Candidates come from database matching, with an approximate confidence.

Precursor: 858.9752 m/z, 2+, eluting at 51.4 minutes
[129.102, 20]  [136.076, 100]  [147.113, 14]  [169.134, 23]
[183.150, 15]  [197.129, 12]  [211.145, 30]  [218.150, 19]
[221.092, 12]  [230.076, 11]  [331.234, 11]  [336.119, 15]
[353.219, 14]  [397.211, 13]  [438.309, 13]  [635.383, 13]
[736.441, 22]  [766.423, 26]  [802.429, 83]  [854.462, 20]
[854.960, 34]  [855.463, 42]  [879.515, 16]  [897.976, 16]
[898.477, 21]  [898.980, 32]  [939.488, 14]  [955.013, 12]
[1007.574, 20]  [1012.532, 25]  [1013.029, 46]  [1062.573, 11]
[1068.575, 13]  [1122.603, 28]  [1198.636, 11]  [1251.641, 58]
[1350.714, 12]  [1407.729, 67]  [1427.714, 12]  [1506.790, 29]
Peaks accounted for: 802.429: y14^2, 1407.729: y12, 1251.641: y10, 211.145: b2, 1506.790: y13, 1122.603: y9, 766.423: y6, 1007.574: y8, 879.515: y7, 183.150: a2, 353.219: int PVGV, 635.383: y5, 1350.714: y11
Best match: IPVGVEDQIMTLFVR, 99%
Modifications: none
Chemical formula: C78H129N19O22S
Theoretical neutral mass: 1715.9280 Da
Error: +4.6 ppm
Matched intensity: 41%
Bond coverage: 10 of 14
Organism: Cellulophaga lytica
Observed mass: 1715.936 Da
Termini: one end was not made by the enzyme
Residues whose order the peaks leave open: T11-R15

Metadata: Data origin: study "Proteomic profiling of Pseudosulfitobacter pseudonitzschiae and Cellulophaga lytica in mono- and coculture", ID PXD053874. The study's record names Cellulophaga lytica and Pseudosulfitobacter pseudonitzschiae. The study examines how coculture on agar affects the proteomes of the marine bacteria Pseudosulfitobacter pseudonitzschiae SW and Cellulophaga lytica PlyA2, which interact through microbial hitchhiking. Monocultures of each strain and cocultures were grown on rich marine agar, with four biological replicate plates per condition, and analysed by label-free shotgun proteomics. Sample details: material: cells from agar colonies; medium: RMAR agar (1.2% agar). Digestion protease: trypsin. The measurements used Orbitrap Exploris 480 as the mass spectrometer and HCD for fragmentation.